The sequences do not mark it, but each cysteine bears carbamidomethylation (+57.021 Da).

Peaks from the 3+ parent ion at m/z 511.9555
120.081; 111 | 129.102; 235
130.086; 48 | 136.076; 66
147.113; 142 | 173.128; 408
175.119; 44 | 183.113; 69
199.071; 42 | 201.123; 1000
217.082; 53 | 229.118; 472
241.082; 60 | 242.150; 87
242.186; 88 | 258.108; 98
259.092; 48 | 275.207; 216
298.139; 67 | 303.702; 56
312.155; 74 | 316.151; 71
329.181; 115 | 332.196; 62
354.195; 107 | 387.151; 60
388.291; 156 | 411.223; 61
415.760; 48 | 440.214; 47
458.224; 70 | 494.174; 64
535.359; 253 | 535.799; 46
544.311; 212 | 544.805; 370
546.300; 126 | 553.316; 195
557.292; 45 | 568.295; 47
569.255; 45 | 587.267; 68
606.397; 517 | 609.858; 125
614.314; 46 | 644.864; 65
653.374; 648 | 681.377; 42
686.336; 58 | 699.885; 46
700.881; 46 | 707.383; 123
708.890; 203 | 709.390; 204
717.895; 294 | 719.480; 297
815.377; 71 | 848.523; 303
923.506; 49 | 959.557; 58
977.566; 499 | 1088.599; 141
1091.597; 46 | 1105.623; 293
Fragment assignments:
y1: 147.113
y2: 275.207
y3: 388.291
y4: 535.359
y5: 606.397
y5++: 303.702
y6: 719.480
y7: 848.523
y8: 977.566
y9: 1105.623
y9++: 553.316
y10++: 609.858
y11++: 653.374
y12++: 717.895
b2: 229.118
b3: 316.151
b5: 557.292
b6: 686.336
b7: 815.377
y1-H2O: 129.102
y1-NH3: 130.086
y7-H2O++: 415.760
y8-H2O: 959.557
y9-NH3: 1088.599
y9-H2O++: 544.311
y9-NH3++: 544.805
y11-NH3++: 644.864
y12-H2O++: 708.890
b3-H2O: 298.139
b4-H2O: 411.223
a2: 201.123
ES-H2O internal: 199.071
ES internal: 217.082
EE-H2O internal: 241.082
LQ internal: 242.150
LK internal: 242.186
QE internal: 258.108
EE internal: 259.092
SLQ internal: 329.181
IAF internal: 332.196
QEE internal: 387.151
ESLQ internal: 458.224
immonium F: 120.081
y12-H2O++ M+1: 709.390
Interpretation: VESLQEEIAFLKK
Confidence in the match: 0.99
Runners-up: none in contention
Modified residues: none | Explained intensity: 84% | Bonds covered: 12 of 12 | Protein: Vimentin (VIM, P08670) | Residues: 224-236 | Protein's organism: Homo sapiens | Observed mass: 1532.845 Da | Residues the ladder does not order: none

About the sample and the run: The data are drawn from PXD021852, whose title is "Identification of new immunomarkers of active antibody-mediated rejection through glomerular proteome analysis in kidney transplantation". Sampled organism(s): Homo sapiens. The sample: material: laser-microdissected glomeruli from FFPE kidney allograft biopsy. Proteins were cut into peptides with trypsin. Acquisition was done on Orbitrap Fusion Lumos.